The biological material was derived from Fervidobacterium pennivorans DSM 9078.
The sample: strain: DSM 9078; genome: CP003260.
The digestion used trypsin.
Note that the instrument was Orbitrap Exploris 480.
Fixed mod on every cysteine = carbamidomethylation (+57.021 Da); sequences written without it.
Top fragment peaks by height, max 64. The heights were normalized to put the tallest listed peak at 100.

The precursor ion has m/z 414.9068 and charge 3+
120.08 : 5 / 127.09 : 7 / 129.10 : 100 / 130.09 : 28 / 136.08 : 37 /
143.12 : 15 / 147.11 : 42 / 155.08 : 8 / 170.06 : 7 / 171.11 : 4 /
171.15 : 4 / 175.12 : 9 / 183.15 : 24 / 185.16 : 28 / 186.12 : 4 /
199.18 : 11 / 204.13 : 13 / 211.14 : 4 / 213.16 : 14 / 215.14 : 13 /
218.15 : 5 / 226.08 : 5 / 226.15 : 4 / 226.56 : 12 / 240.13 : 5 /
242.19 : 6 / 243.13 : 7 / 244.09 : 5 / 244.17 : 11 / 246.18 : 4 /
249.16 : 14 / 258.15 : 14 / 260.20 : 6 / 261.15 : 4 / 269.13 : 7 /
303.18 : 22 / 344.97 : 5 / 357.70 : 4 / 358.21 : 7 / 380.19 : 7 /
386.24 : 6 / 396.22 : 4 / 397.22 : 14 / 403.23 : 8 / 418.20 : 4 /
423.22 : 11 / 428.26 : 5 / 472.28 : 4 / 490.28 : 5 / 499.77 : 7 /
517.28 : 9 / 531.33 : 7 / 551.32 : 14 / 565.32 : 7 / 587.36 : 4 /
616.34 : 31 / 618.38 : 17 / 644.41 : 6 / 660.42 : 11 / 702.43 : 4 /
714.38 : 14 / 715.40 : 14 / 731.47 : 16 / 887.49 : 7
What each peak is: y1-18 at 129.10, y1-17 at 130.09, y1 at 147.11, y2-18 at 186.12, a2 at 199.18, y2 at 204.13, y4 at 403.23, y9-18^2 at 499.77, y5 at 531.33, y10^2 at 565.32, y6 at 644.41, y8 at 887.49
Sequences that fit:
* ILENELKAQGK (very high)
Modified residues: none; Monoisotopic mass: 1241.6980 Da; Error: +0.5 ppm; Protein: ATPase (AAA+ superfamily) (Ferpe_0732, H9UBF9); Organism: Fervidobacterium pennivorans; Measured neutral mass: 1241.699 Da